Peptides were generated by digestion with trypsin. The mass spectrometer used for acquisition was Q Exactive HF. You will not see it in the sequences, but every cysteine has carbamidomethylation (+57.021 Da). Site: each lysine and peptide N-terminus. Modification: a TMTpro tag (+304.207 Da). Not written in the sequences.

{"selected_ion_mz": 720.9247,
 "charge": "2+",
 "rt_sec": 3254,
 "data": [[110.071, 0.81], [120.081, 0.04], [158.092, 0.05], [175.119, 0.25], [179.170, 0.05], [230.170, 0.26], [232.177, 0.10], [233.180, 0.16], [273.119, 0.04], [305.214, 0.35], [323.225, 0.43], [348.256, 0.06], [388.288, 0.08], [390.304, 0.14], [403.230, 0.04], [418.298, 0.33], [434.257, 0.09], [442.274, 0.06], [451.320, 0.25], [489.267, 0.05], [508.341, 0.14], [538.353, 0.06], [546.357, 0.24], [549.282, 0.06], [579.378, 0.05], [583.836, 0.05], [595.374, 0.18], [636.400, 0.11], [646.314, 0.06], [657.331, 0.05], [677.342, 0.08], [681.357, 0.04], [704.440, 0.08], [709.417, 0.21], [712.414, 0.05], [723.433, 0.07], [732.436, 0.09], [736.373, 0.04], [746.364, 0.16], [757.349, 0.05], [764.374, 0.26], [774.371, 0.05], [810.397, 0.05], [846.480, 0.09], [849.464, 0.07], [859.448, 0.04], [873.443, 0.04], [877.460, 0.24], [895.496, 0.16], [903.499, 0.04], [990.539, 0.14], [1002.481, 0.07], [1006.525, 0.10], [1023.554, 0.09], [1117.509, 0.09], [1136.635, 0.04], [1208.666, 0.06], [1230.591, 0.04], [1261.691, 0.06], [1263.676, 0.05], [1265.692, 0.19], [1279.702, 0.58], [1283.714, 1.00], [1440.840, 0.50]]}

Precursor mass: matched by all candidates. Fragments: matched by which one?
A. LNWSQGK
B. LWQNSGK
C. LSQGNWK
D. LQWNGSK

D.

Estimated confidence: secure, 99%
Peaks accounted for:
mz,ion
305.214,whole tag
390.304,a1
418.298,b1
451.320,y1
538.353,y2
546.357,b2
595.374,y3
704.440,a3
709.417,y4
712.414,prec-NH3²⁺
732.436,b3
846.480,b4
895.496,y5
903.499,b5
990.539,b6
1006.525,y6-NH3
1023.554,y6
1440.840,prec